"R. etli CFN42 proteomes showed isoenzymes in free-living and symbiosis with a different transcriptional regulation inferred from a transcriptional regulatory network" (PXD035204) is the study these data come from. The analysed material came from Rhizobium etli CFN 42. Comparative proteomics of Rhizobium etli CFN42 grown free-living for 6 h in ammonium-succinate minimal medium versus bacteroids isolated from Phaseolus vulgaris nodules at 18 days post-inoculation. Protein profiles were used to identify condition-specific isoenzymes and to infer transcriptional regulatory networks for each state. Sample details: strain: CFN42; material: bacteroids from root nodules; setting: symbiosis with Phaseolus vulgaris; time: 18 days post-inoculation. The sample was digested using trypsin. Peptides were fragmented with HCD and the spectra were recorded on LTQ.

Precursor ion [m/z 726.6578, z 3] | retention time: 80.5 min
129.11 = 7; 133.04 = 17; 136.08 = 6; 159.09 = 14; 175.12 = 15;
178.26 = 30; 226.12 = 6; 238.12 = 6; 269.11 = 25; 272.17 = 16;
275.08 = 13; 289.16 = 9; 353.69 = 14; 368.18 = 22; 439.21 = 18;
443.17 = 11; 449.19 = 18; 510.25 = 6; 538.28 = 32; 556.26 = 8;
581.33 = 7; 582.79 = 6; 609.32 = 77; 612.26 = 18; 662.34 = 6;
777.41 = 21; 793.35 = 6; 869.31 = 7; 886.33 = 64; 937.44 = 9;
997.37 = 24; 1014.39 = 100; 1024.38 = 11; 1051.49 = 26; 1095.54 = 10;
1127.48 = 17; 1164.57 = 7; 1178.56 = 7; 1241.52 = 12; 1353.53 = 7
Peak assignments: y1 +R 175.12, y2 +N 289.16, y3 +C[Carbamidomethyl] 449.19, y4 +Y 612.26, y6 +C[Carbamidomethyl]N 886.33, y7 +Q 1014.39, y8 +I 1127.48, y9 +N 1241.52, b2 +MH 269.11, b3 +V 368.18, b4 +A 439.21, b5 +V 538.28, b6 +A 609.32, b7++ +P 353.69, b8 +A 777.41, b9 +C[Carbamidomethyl] 937.44, b10 +N 1051.49, b11 +I 1164.57, b11++ 582.79, y6-NH3 869.31, y7-NH3 997.37, a6 581.33, internal C[Carbamidomethyl]N 275.08, internal PAC[Carbamidomethyl]N 443.17, internal PAC[Carbamidomethyl]NI 556.26, C(cam) immonium 133.04, Y immonium 136.08
Interpretation: MHVAVAPAC[Carbamidomethyl]NIQC[Carbamidomethyl]NYC[Carbamidomethyl]NR
Est. probability: 0.99
Close rivals: none close
Formula: C88H140N30O27S4
Precursor error: +5.9 ppm
Explained intensity: 82%
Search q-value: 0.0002
Organism: Rhizobium etli